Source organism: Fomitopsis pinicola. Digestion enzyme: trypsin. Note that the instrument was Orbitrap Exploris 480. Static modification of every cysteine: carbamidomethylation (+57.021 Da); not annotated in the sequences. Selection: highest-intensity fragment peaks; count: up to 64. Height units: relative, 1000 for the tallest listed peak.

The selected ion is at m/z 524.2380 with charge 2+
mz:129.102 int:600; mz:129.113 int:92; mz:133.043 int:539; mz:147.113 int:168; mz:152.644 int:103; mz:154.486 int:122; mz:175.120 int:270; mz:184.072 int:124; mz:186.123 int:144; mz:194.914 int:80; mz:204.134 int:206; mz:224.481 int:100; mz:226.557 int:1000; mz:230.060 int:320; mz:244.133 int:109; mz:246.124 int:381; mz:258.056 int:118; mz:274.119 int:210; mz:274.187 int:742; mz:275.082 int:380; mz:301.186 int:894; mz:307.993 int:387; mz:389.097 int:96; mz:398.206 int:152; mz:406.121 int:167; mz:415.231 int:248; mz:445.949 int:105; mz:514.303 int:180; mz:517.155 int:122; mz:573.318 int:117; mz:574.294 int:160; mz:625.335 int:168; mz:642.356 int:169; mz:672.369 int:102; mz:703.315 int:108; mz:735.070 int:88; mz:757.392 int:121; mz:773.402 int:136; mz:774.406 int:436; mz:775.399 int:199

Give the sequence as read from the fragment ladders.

Since the precursor at m/z 524.2380 has charge 2+, its neutral mass is 1046.461 Da.

y series, C-terminal end first, starting from the mass of water plus a proton (19.018):
y1 147.113: +128.095 = K
y2 204.134: +57.021 = G
y3 301.186: +97.052 = P
y4 415.231: +114.045 = N
y5 514.303: +99.072 = V
y6 642.356: +128.053 = Q
y7 773.402: +131.046 = M
Spacing between the final y ion and MH+: 274.07 = perhaps C(+57.02) + N (order unknown)

b series (read from the N-terminus; start 1.007, a proton):
b2 275.082: +274.075 = perhaps C(+57.02) + N (order unknown)
b3 406.121: +131.039 = M

What the steps support is <274.075>MQVNPGK; they leave the rest open.

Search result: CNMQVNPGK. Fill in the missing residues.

- C(+57.02)N: calculated 274.074, observed 274.075
Peptide mass: 1046.464 Da (calculated).

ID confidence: 0.99
Explained peaks: y3 (301.186), y1-H2O (129.102), a1 (133.043), b2 (275.082), y4 (415.231), y2 (204.134), y5 (514.303), y6 (642.356), y6-NH3 (625.335), y1 (147.113), b3 (406.121), y4-NH3 (398.206), y2-H2O (186.123), y7 (773.402), b4-NH3 (517.155), b2-NH3 (258.056), b3-NH3 (389.097)